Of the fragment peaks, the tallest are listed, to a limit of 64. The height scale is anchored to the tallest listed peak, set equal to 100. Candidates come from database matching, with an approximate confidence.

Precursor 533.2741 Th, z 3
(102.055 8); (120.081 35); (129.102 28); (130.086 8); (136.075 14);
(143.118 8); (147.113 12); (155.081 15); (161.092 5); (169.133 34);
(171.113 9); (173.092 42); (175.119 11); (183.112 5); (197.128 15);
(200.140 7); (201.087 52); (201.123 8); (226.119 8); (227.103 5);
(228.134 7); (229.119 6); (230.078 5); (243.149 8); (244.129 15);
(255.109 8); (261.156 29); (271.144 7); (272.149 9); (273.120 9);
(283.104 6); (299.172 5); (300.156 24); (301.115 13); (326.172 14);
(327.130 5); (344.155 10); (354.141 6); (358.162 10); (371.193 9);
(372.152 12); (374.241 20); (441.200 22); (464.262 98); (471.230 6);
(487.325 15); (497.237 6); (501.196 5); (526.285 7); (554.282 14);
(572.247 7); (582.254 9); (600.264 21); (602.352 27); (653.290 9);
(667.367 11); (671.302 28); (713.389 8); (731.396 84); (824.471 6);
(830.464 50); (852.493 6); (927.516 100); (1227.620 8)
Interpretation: AEVAGN[Deamidated]GAPVEDILNK
Confidence: 0.95
Calculated mass: 1596.7995 Da | Precursor error: +0.6 ppm | Matched intensity: 80% | Backbone bonds with an ion: 12 of 15 | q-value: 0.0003 | Species: Pisum sativum | Observed mass: 1596.800 Da
Peak labels: y8 (927.52) | y8++ (464.26) | y6 (731.40) | b2 (201.09) | y7 (830.46) | a2 (173.09) | int. PV-CO (169.13) | y2 (261.16) | y1-H2O (129.10) | b8 (671.30) | y5 (602.35) | b3 (300.16) | int. PVED (441.20) | b7 (600.26) | y3 (374.24) | y2-NH3 (244.13) | y4 (487.33) | int. PV (197.13) | int. PVEDI (554.28) | int. PVE (326.17) | int. AGN[Deamidated]G (301.12) | y1 (147.11) | int. PVEDIL (667.37) | int. EDI (358.16) | b8-H2O (653.29) | b4 (371.19) | int. VA (171.11) | b7-H2O (582.25) | y6-H2O (713.39) | int. GAP (226.12) | int. EV-CO (201.12) | int. VA-CO (143.12) | y12 (1227.62) | imm(E) (102.06) | y1-NH3 (130.09) | int. LN-CO (200.14) | int. LN (228.13) | int. EV (229.12) | int. GN[Deamidated]G (230.08)

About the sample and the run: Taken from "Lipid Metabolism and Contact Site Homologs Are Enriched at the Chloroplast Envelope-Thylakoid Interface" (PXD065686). Material from Lathyrus oleraceus was analysed. Pea chloroplasts were lysed, and membranes were separated on discontinuous then continuous sucrose gradients. Fractions were TCA-precipitated, gel-loaded and digested in-gel with trypsin. Peptides were run by nano-LC-MS/MS on a CSH C18 column with an Orbitrap Eclipse and searched with Mascot. Sample conditions: material: chloroplast membrane fraction; extract: sucrose gradient membrane fraction, in-gel tryptic digest. Enzymatic digestion was performed using trypsin. The peptides were measured on Orbitrap Eclipse.